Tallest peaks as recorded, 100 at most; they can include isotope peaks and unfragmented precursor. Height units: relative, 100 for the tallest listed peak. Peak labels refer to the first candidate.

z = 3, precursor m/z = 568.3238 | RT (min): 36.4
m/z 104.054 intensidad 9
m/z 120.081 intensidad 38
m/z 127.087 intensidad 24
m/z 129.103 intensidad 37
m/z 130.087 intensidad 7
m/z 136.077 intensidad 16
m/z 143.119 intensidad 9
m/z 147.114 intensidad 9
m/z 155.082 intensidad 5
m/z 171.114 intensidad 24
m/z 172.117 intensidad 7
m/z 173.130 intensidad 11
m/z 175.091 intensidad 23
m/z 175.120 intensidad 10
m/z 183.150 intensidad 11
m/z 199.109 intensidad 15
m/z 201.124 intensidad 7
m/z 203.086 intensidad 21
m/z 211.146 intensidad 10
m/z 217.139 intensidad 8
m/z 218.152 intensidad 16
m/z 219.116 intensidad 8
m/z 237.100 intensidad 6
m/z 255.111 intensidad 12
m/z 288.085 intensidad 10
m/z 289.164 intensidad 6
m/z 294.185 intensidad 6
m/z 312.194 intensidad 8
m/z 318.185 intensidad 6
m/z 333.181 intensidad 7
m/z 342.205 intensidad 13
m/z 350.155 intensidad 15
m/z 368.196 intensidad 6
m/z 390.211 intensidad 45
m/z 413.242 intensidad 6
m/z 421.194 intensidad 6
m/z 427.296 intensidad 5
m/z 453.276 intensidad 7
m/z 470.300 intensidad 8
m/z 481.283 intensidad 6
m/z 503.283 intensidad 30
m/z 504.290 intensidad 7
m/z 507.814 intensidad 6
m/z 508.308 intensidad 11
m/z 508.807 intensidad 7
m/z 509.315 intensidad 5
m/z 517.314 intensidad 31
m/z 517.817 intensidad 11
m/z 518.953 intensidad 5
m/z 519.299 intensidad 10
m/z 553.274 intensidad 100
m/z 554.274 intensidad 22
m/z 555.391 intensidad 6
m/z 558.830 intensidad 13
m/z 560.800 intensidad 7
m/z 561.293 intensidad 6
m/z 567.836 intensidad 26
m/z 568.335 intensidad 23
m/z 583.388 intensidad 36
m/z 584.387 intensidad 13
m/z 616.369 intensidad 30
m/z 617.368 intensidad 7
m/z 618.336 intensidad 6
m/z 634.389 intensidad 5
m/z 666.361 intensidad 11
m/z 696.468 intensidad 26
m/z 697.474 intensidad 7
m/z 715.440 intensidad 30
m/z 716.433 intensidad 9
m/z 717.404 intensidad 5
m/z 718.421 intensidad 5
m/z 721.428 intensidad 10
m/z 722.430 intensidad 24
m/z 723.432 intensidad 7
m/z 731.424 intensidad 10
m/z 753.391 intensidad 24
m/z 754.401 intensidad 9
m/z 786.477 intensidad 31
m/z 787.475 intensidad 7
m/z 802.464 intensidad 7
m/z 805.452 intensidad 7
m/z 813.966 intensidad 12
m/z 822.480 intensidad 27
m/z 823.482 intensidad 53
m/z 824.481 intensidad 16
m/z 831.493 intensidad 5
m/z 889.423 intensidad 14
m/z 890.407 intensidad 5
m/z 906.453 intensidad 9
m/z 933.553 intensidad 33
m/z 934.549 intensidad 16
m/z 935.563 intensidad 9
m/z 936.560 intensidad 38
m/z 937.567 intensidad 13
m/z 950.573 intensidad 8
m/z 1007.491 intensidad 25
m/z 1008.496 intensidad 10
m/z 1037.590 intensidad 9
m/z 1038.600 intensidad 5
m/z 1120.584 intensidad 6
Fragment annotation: 175.120 (y1), 289.164 (y2), 390.211 (y3), 553.274 (y4), 666.361 (y5), 753.391 (y6), 906.453 (y7), 1007.491 (y8), 1120.584 (y9), 560.800 (y9^2), 470.300 (b4), 583.388 (b5), 696.468 (b6), 950.573 (b8), 1037.590 (b9), 519.299 (b9^2), 368.196 (y6-H2O^2), 889.423 (y7-NH3), 453.276 (b4-NH3), 933.553 (b8-NH3), 555.391 (a5), 342.205 (internal LLD), 481.283 (internal IITH[Oxidation]), 136.077 (immonium Y), 554.274 (y4 13C), 584.387 (b5 13C), 697.474 (b6 13C), 934.549 (b8-NH3 13C), 1008.496 (y8 13C), 1038.600 (b9 13C)
Possible identities:
1. KLLDIITH[Oxidation]SIYTNR - 0.90
Molecular formula: C76H127N21O23
Calculated monoisotopic mass: 1701.9414 Da
Matched intensity: 35%
Cleavages seen: 10 of 13
Source protein: Chaperone protein HtpG (htpG, A0A4P6HHB8)

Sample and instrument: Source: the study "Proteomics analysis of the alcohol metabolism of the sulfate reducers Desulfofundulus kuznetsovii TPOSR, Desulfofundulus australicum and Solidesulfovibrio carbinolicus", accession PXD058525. Conditions of this sample: material: cells; genotype: wild type; treatment: electron donor: methanol; dose: 20 mM; medium: sulfate basal medium with cobalt and vitamin B12; time: mid-exponential phase. Protein digestion was performed with trypsin. Fragment spectra were generated by HCD and measured on Orbitrap Exploris 480.